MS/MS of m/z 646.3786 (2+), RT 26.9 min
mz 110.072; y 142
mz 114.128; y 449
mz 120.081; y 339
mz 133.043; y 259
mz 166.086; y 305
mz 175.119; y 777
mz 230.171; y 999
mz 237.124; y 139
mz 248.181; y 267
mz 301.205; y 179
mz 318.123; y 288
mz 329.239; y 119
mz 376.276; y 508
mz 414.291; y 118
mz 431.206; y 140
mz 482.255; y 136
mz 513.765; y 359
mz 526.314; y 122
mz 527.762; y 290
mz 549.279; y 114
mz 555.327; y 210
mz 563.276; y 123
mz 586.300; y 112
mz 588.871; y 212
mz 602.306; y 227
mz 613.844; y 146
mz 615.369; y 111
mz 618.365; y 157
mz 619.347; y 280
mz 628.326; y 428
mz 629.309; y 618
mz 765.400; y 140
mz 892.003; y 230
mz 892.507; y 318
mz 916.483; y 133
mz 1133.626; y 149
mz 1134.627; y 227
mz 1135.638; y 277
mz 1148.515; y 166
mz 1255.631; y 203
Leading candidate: (tmt)-AIQAMGDK(tmt) (confidence 30%) or (tmt)-ALQDVC(cam)K(tmt) (confidence 10%)
Measured neutral mass: 1290.743 Da
Peaks accounted for (best match): 376.276 [y1], 301.205 [b1], 414.291 [b2], 916.483 [b7], 230.171 [intact tag]

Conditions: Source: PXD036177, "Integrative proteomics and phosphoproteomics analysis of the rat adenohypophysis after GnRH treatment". The analysed material came from Rattus norvegicus. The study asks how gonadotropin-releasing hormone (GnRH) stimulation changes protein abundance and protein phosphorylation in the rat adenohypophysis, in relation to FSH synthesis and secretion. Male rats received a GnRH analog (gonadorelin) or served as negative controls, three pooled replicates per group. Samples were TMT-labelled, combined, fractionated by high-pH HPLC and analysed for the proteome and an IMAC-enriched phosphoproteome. Recorded for this sample: material: adenohypophysis; multiplexed conditions: negative control and GnRH (gonadorelin) treated. enzyme=trypsin. MS2 spectra: HCD, acquired on Q Exactive HF.